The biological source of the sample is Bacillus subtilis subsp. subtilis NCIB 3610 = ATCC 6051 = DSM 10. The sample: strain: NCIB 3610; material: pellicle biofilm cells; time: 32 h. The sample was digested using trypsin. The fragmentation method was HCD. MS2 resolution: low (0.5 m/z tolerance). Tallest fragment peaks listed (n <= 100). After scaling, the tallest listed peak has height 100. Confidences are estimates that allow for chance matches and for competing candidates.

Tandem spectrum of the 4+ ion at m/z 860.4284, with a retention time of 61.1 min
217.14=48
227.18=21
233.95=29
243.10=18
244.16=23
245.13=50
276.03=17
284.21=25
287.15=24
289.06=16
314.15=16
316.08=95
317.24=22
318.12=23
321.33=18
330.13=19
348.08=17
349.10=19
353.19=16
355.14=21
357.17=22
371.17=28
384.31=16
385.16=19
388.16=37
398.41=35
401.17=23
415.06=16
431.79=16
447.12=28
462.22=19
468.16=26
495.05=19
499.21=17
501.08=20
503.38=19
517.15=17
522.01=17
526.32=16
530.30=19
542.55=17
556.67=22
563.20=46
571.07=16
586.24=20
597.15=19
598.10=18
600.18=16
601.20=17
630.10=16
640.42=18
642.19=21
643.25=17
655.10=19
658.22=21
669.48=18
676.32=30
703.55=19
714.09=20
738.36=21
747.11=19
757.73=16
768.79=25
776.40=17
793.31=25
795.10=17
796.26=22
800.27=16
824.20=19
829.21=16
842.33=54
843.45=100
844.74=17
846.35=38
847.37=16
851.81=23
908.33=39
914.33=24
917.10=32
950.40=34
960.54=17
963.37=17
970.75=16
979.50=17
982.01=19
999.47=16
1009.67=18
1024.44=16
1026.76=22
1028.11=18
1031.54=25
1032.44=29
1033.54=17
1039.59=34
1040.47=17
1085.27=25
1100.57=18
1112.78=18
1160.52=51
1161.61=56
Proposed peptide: ATHPLFQIMLAFQNTPDAELHLPDM(ox)ESSLR
Certainty: high
Mods: oxidation on M25 | Chemical formula: C152H236N40O47S2 | Theoretical neutral mass: 3437.6748 Da | Precursor mass error: +2.8 ppm | Matched intensity: 9% | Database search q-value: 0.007 | Measured neutral mass: 3437.684 Da | Stretches of unproven order: A1-Q7, L10-D17, A18-L22, P23-D24, M25-E26, S27-R30
What each peak is: 398.41: b7 2+, 462.22: y4, 738.36: y6, 908.33: b8, 950.40: y8, 963.37: b17 2+, 1039.59: b9, 1040.47: b9 13C